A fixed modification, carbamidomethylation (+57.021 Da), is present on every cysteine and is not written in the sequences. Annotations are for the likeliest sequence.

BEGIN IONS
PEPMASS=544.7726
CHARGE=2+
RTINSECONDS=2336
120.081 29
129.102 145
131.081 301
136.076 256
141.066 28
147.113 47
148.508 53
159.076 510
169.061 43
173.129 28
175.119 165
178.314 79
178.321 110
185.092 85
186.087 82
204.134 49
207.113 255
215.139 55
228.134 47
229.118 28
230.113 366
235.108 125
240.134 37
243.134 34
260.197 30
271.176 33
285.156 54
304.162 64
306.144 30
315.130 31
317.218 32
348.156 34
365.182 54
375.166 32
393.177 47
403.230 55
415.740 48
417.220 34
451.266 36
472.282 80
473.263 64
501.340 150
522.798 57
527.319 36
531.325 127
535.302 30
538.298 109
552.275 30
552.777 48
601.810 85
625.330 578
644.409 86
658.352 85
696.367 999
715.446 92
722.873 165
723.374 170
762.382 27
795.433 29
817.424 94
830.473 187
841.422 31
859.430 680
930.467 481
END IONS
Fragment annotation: 131.081 a2, 136.076 imm Y, 141.066 b2-H2O, 159.076 b2, 175.119 y1, 207.113 internal-AY-CO, 230.113 b3, 235.108 internal-AY, 271.176 y2-NH3, 304.162 y5-H2O^2, 306.144 internal-AAY, 365.182 a4, 375.166 b4-H2O, 393.177 b4, 451.266 y3, 538.298 y4, 625.330 y5, 696.367 y6, 841.422 y7-H2O, 859.430 y7, 930.467 y8
Candidate: SAAYASSYLR, 99%
Molecular formula: C48H73N13O16 | Bonds covered: 7 of 9 | Observed mass: 1087.531 Da

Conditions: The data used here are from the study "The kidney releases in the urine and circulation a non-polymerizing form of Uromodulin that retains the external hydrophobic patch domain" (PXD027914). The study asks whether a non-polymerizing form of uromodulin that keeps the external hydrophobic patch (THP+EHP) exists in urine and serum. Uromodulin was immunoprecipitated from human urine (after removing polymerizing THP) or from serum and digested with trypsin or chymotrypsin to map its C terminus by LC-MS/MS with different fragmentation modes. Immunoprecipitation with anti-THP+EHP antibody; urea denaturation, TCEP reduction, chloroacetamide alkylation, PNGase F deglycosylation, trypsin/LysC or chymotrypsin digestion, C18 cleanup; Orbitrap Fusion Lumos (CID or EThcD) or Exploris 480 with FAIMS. Sample details: organism: Homo sapiens; method: Orbitrap Fusion Lumos, trypsin digest, EThcD. The proteins were cleaved with trypsin. Fragmented by HCD.